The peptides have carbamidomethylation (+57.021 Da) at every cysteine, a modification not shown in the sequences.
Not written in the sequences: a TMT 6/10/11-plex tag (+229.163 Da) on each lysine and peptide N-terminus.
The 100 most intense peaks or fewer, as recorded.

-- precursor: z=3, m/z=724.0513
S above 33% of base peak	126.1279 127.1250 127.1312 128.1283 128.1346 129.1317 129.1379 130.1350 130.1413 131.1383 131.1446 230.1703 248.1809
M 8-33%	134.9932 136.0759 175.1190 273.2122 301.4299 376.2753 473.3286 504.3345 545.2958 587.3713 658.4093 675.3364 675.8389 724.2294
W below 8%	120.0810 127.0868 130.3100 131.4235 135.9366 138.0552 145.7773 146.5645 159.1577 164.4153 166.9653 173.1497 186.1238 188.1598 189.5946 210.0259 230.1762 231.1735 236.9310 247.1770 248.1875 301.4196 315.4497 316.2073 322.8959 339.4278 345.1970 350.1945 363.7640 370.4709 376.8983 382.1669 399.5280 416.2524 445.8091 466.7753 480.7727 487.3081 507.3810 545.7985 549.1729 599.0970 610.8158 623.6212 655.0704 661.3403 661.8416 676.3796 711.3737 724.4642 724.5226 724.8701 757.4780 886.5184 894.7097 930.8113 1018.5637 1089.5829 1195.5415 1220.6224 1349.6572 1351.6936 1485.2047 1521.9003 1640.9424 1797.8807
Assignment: DKEEEMEVAM(ox)QK
Confidence in the match: confident
Other contenders: nothing close
Calculated mass: 2169.1266 Da
Precursor mass error: +2.5 ppm
Cleavages seen: 8 of 11
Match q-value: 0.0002
Protein: Serine/threonine-protein kinase MRCK beta (Cdc42bpb, Q7TT50)
Protein positions: 600-611
Species: Mus musculus
Residues whose order the peaks leave open: K2-E3, V8-M10
Fragment annotation: 126.13 -> reporter ion, 127.13 -> reporter ion, 127.13 -> reporter ion, 128.13 -> reporter ion, 128.13 -> reporter ion, 129.13 -> reporter ion, 129.14 -> reporter ion, 130.14 -> reporter ion, 130.14 -> reporter ion, 131.14 -> reporter ion, 131.14 -> reporter ion, 230.17 -> tag ion, 231.17 -> tag ion+i, 345.20 -> b1, 376.28 -> y1, 416.25 -> b3^2, 480.77 -> b4^2, 487.31 -> y2-17, 504.33 -> y2, 545.30 -> b5^2, 545.80 -> b5^2+i, 587.37 -> y3-64, 610.82 -> b6^2, 658.41 -> y4-64, 675.34 -> b7^2, 675.84 -> b7^2+i, 757.48 -> y5-64, 886.52 -> y6-64, 1089.58 -> b5, 1220.62 -> b6, 1349.66 -> b7

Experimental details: The sample was obtained from Mus musculus. Peptides were generated by digestion with trypsin. The measurements used Q Exactive HF as the mass spectrometer and HCD for fragmentation.